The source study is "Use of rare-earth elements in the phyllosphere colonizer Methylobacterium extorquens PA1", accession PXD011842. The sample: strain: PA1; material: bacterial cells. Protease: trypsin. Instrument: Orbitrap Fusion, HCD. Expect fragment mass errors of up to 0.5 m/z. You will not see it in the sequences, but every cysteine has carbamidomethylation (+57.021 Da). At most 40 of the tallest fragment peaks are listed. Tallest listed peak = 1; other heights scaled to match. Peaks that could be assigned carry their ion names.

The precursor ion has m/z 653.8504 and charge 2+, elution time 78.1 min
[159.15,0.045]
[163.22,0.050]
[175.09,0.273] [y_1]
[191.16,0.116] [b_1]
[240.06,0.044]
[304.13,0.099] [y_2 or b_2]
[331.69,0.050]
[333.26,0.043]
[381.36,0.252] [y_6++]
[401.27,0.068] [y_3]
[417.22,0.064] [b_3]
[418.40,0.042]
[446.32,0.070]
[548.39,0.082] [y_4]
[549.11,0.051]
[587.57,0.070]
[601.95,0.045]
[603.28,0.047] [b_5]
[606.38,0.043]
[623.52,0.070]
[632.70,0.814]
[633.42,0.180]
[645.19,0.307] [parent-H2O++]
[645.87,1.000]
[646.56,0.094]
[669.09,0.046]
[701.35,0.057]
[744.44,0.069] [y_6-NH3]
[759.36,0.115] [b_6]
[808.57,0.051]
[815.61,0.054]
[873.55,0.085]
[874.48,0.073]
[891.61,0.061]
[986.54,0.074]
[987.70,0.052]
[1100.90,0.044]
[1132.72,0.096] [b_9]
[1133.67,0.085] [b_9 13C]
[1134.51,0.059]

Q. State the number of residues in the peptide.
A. Peptide length = 10 residues.

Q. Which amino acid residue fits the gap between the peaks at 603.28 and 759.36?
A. The two peaks differ by 156.08; this matches arginine (R), residue mass 156.10.

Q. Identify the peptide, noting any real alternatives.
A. (+43.01)-FILEGRFPER
Assignment confidence: probable, 90%

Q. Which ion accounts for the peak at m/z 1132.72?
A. m/z 1132.72 is labelled b_9, which refers to the first 9 residues (FILEGRFPE), charge 1+.

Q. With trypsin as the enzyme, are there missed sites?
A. Missed cleavages: 1; C-terminal to R6.

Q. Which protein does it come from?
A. Large ribosomal subunit protein uL13 (rplM, A9W605), residues 91 to 100.

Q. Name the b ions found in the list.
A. b1, b3, b5, b6 and b9.